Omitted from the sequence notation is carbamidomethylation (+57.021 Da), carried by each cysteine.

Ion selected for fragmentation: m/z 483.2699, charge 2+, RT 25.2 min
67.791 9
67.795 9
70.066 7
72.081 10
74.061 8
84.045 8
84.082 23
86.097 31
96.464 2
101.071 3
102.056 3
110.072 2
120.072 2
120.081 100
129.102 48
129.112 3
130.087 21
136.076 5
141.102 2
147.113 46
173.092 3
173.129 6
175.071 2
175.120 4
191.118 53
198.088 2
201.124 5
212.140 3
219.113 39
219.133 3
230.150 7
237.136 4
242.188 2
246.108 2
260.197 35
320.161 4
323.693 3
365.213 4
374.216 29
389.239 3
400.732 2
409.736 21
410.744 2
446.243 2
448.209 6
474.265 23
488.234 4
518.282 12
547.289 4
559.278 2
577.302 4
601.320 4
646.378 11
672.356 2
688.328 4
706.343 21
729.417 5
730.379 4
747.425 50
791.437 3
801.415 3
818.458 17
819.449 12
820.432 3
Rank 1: FATKEEIK 0.99
Modified residues: none | Mass error: +2.4 ppm | Matched intensity: 84% | Precursor neutral mass: 964.525 Da | Order not fixed by the main ion series: none
Peak assignments:
67.791 9 none
67.795 9 none
70.066 7 none
72.081 10 none
74.061 8 imm T
84.045 8 imm E-H2O
84.082 23 imm K-NH3
86.097 31 imm L/I
96.464 2 none
101.071 3 none
102.056 3 imm E
110.072 2 none
120.072 2 none
120.081 100 imm F
129.102 48 y1-H2O
129.112 3 none
130.087 21 y1-NH3
136.076 5 none
141.102 2 none
147.113 46 y1
173.092 3 internal AT
173.129 6 none
175.071 2 none
175.120 4 none
191.118 53 a2
198.088 2 none
201.124 5 none
212.140 3 internal TK-H2O
219.113 39 b2
219.133 3 none
230.150 7 internal TK
237.136 4 none
242.188 2 y2-H2O
246.108 2 none
260.197 35 y2
320.161 4 b3
323.693 3 y5++
365.213 4 y6-H2O++
374.216 29 y6++
389.239 3 y3
400.732 2 y7-H2O++
409.736 21 y7++
410.744 2 none
446.243 2 none
448.209 6 none
474.265 23 p-H2O++
488.234 4 internal TKEE
518.282 12 y4
547.289 4 none
559.278 2 none
577.302 4 b5
601.320 4 none
646.378 11 y5
672.356 2 none
688.328 4 b6-H2O
706.343 21 b6
729.417 5 y6-H2O
730.379 4 none
747.425 50 y6
791.437 3 none
801.415 3 b7-H2O
818.458 17 y7
819.449 12 none
820.432 3 none

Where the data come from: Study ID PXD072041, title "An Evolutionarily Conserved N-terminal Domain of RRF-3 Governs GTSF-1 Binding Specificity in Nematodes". The study's record names Caenorhabditis briggsae and Pristionchus pacificus. Experimental condition: material: whole animals (gravid adults); genotype: wild type; treatment: IgG control (rabbit IgG); time: adult; extract: immunoprecipitation. Peptides were generated by digestion with trypsin. Which instrument and fragmentation? Q Exactive Plus and HCD.